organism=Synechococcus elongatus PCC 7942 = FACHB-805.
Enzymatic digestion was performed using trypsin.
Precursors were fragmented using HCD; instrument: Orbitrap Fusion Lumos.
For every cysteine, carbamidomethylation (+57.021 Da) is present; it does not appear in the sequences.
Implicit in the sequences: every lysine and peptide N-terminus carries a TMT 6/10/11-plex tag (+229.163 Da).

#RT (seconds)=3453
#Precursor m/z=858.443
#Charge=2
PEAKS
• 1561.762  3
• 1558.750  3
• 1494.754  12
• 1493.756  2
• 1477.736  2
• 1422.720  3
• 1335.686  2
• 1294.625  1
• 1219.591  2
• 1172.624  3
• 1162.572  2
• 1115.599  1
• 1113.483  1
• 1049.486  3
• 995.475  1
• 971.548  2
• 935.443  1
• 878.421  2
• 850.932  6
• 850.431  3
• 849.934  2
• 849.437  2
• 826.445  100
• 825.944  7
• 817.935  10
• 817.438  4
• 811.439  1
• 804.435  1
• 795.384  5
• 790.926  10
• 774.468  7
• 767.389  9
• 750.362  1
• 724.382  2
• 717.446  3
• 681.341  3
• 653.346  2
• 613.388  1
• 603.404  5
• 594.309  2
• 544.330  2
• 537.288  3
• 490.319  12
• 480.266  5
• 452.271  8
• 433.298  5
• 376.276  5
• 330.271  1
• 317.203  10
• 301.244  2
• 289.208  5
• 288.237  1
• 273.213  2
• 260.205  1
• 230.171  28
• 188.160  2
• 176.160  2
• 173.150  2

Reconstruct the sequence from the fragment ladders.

At charge 2+, a precursor m/z of 858.443 gives a neutral mass of 1714.871 Da.

y ladder (C-terminus first), start = water + proton (19.018):
y1 376.276: +357.258 = K(+229.16)
y2 433.298: +57.022 = G
y3 490.319: +57.021 = G
y4 603.404: +113.085 = L/I
y5 717.446: +114.042 = N
y6 774.468: +57.022 = G
Gap from the last y ion to MH+: 941.41 = an unresolved gap

b ladder, read from the N-terminal end, beginning with a proton (1.007):
b1 317.203: +316.196 = S with the terminal +229.16
b2 480.266: +163.063 = Y
b3 537.288: +57.022 = G
b4 594.309: +57.021 = G
b5 681.341: +87.032 = S
b6 795.384: +114.043 = N
b? 1113.483: +318.099 = an unresolved gap

From b 795.384, y 774.468 and the neutral mass: 147.03 = M(+15.99)

Sequence matched: SYGGSNM(ox)GNLGGK (theoretical mass 1714.871 Da). The mass differences alone cannot distinguish L from I.

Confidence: 99%
Annotated peaks: 230.171 [tag ion], 289.208 [a1], 317.203 [b1], 376.276 [y1], 433.298 [y2], 452.271 [a2], 480.266 [b2], 490.319 [y3], 537.288 [b3], 594.309 [b4], 603.404 [y4], 653.346 [a5], 681.341 [b5], 717.446 [y5], 767.389 [a6], 774.468 [y6], 795.384 [b6], 826.445 [p-CH4SO 2+], 849.437 [p-H2O 2+], 849.934 [p-NH3 2+], 850.431 [p-NH3 2+ M+1], 878.421 [b7-CH4SO], 935.443 [b8-CH4SO], 971.548 [y8-CH4SO], 1049.486 [b9-CH4SO], 1113.483 [b9], 1115.599 [y10-CH4SO], 1162.572 [y10-NH3], 1172.624 [y11-CH4SO], 1219.591 [y11-NH3], 1335.686 [y12-CH4SO]